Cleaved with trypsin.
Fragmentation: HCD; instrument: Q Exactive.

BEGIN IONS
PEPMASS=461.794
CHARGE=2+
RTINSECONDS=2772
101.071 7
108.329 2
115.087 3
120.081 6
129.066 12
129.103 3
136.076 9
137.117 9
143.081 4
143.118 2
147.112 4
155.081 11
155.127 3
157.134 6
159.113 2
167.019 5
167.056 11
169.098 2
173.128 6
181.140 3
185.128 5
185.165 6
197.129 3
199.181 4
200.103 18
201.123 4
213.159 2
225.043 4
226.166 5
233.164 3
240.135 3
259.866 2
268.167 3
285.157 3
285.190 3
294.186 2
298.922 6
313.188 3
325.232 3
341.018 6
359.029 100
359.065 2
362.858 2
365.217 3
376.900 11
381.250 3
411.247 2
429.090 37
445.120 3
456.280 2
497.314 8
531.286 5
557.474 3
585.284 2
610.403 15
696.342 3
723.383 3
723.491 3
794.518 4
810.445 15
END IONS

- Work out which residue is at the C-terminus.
  Lysine (K)

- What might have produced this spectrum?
  GAALITAVAK[Label:13C(6)15N(2)] (0.99)

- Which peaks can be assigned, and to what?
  {"101.071": "a2", "129.066": "b2", "137.117": "y1-H2O", "155.127": "y1", "200.103": "b3", "226.166": "y2", "313.188": "b4", "325.232": "y3", "497.314": "y5", "610.403": "y6", "723.491": "y7", "794.518": "y8"}

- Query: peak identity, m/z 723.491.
  The ion y7 accounts for m/z 723.491: the last 7 residues (LITAVAK), charge 1+.

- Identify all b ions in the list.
  b2, b3 and b4.